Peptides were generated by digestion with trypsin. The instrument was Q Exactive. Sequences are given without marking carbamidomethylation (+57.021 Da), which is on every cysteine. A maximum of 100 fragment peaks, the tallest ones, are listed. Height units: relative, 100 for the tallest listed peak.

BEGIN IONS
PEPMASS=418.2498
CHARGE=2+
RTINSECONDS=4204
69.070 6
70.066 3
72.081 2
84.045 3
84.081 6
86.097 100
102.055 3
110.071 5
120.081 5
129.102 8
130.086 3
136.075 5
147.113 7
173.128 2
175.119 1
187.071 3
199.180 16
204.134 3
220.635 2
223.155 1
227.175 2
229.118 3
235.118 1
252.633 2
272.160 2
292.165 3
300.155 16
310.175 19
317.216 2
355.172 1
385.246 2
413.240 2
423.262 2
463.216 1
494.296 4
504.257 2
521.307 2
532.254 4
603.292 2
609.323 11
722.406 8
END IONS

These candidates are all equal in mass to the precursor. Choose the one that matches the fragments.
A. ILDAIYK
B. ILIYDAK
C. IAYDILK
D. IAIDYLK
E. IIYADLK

Answer: A, ILDAIYK.

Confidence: confident, 99%
Annotated peaks:
m/z 147.113: y1
m/z 310.175: y2
m/z 423.262: y3
m/z 494.296: y4
m/z 609.323: y5
m/z 722.406: y6
m/z 227.175: b2
m/z 413.240: b4
m/z 129.102: y1-H2O
m/z 130.086: y1-NH3
m/z 292.165: y2-H2O
m/z 199.180: a2
m/z 385.246: a4
m/z 187.071: internal-DA
m/z 229.118: internal-LD
m/z 300.155: internal-LDA
m/z 463.216: internal-DAIY
m/z 84.081: imm(K-NH3)
m/z 86.097: imm(L/I)
m/z 136.075: imm(Y)
Likely interfering peptide: M[Oxidation]RDIAEGFLGK (3+), giving y2 204.134, y3 317.216, y5 521.307, b4 532.254, b5 603.292